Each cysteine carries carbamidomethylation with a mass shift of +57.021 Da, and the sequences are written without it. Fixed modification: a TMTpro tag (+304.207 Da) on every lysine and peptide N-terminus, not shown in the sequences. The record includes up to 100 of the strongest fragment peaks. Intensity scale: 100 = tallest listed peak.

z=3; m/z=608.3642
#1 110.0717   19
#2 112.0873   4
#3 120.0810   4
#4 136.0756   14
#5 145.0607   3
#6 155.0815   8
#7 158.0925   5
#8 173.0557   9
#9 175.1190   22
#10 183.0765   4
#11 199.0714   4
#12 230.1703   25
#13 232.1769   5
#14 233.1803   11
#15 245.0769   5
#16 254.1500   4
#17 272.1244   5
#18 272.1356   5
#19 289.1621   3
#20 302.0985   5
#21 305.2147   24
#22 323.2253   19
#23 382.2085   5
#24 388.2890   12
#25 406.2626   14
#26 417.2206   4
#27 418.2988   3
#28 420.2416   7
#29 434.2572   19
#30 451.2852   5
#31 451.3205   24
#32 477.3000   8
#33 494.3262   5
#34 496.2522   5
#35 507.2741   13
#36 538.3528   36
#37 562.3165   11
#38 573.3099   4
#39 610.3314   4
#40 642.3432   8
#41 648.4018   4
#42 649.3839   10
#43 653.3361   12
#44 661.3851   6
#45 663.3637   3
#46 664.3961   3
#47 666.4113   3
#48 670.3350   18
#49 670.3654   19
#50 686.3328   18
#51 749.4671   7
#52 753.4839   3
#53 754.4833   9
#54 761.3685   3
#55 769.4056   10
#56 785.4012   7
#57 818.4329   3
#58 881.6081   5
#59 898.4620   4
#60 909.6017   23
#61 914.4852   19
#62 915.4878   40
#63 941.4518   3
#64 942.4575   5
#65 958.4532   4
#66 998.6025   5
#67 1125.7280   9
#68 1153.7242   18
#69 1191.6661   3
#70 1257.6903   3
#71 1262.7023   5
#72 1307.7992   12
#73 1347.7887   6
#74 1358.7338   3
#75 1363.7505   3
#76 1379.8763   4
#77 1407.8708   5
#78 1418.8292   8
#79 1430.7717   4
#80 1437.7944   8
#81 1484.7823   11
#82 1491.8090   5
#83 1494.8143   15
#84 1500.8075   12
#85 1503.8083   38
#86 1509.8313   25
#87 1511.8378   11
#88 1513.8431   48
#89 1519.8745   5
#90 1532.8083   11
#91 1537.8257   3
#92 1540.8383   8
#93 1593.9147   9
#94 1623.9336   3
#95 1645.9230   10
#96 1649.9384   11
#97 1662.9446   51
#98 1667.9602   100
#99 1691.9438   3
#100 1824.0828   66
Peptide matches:
  TAKPFPGVQNR (prob. 0.99)
PTMs: only the fixed ones
Formula: C70[13C]14H137N19[15N]4O21
Calculated monoisotopic mass: 1822.0710 Da
Error: -0.2 ppm
Share of listed intensity explained: 18%
Source protein: Synaptopodin-2 (SYNPO2, A0A9F2R280)
Protein's organism: Python bivittatus
Neutral mass: 1822.071 Da
Residues the ladder does not order: P4-F5
Peaks accounted for: whole tag 305.2147; b(3) 909.6017; y(1) 175.1190; y(8) 914.4852; y(6) 670.3654; b(5) 1153.7242; b(1) 406.2626; b(7) 1307.7992; y(6)-NH3 653.3361; a(5) 1125.7280; b(2) 477.3000; a(3) 881.6081; y(2)-NH3 272.1356; y(1)-NH3 158.0925; imm(R-NH3) 112.0873; y(5) 573.3099; y(3) 417.2206; imm(F) 120.0810; y(2) 289.1621

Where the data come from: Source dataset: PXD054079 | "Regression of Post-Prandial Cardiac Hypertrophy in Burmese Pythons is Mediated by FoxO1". The sample was sourced from Python bivittatus. Digestion of the proteins employed trypsin. MS instrument: Q Exactive HF-X. Peaks come from MaxQuant's processed lists, in which most multiply charged fragments are given as 1+.